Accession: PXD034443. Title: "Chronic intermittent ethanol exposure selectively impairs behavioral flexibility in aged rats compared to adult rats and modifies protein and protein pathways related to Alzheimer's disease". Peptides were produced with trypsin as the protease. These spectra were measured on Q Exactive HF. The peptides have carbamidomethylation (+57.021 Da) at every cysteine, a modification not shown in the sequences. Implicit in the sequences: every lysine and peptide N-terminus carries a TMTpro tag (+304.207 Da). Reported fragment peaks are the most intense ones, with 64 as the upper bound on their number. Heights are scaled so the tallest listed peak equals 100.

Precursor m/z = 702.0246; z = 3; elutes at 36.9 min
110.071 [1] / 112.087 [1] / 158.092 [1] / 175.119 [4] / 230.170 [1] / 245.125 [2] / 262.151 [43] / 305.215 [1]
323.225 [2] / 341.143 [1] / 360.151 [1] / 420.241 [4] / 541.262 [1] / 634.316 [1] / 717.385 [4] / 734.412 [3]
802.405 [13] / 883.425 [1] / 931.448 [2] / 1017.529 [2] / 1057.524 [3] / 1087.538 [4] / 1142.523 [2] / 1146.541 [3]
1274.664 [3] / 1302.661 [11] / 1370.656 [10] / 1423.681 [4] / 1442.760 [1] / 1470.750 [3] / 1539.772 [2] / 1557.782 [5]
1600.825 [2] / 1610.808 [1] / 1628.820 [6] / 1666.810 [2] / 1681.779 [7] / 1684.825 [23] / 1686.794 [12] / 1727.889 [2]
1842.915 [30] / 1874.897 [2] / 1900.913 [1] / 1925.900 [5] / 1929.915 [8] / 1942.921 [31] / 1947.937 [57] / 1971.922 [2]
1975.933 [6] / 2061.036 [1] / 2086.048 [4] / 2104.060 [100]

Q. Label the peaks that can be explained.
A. y1 +R at 175.119, y2 +S at 262.151, y6 at 634.316, y8 +PA at 802.405, y9 +E at 931.448, y11 +GV at 1087.538, y14 +PGE at 1370.656, y17 +TGR at 1684.825, b1 +D at 420.241, b4 +TGR at 734.412, b7 +PGE at 1017.529, b10 +GVE at 1302.661, b12 +PA at 1470.750, b13 +S at 1557.782, b14 +A at 1628.820, b15 +V at 1727.889, b16 +D at 1842.915, y1-NH3 at 158.092, y2-NH3 at 245.125, y3-NH3 at 360.151, y17-H2O at 1666.810, b4-NH3 at 717.385, b8-NH3 at 1057.524, b13-H2O at 1539.772, b14-H2O at 1610.808, a10 at 1274.664, a12 at 1442.760, a14 at 1600.825, p at 2104.060, internal PGEG at 341.143, internal PASAVD at 541.262, immonium R-NH3 at 112.087, whole tag at 305.215

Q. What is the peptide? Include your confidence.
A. {"DTGRPGEGVEPASAVDSR": "99%"}

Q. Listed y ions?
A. y1, y2, y6, y8, y9, y11, y14 and y17.

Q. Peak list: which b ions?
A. b1, b4, b7, b10, b12, b13, b14, b15 and b16.

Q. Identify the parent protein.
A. A-kinase anchor protein 13 (Akap13, F1M3G7), residues 363 to 380.

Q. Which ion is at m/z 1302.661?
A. mz=1302.661; ion=b10; description=the first 10 residues (DTGRPGEGVE), charge 1+